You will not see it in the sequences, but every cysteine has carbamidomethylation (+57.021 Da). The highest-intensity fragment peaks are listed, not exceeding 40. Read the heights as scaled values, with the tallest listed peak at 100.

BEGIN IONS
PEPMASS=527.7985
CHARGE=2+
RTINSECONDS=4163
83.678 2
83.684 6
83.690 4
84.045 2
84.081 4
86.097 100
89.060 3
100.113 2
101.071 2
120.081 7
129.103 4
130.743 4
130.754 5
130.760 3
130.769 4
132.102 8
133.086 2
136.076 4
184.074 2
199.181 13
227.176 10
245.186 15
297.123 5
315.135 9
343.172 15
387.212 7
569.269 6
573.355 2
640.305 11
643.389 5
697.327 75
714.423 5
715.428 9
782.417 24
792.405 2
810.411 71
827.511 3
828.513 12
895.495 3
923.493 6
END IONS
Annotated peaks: y1 +L (132.10) | y2 +L (245.19) | b3 +RAD (343.17) | b5 +PE (569.27) | b6 +A (640.31) | b7 +G (697.33) | b8 +L (810.41) | b9 +L (923.49) | y2-H2O (227.18) | b8-H2O (792.41) | a8 (782.42) | a9 (895.50) | imm E-H2O (84.05) | imm L/I (86.10)
First choice: RADPEAGLLL - 99%
PTMs: none | Molecular formula: C46H79N13O15 | Monoisotopic mass: 1053.5819 Da | Precursor error: +0.6 ppm | Matched intensity: 73% | Bonds covered: 6 of 9 | Protein match: DNA replication ATP-dependent helicase/nuclease DNA2 (DNA2, P51530) | Species: Homo sapiens | Observed mass: 1053.582 Da

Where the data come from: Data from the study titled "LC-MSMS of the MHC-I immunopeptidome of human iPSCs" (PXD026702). Organism(s): Homo sapiens. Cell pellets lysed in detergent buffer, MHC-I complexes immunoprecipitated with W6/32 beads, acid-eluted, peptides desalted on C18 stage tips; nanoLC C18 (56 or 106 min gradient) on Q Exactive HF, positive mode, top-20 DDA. No enzymatic digestion preceded the measurement of these peptides. Data were collected on Q Exactive HF.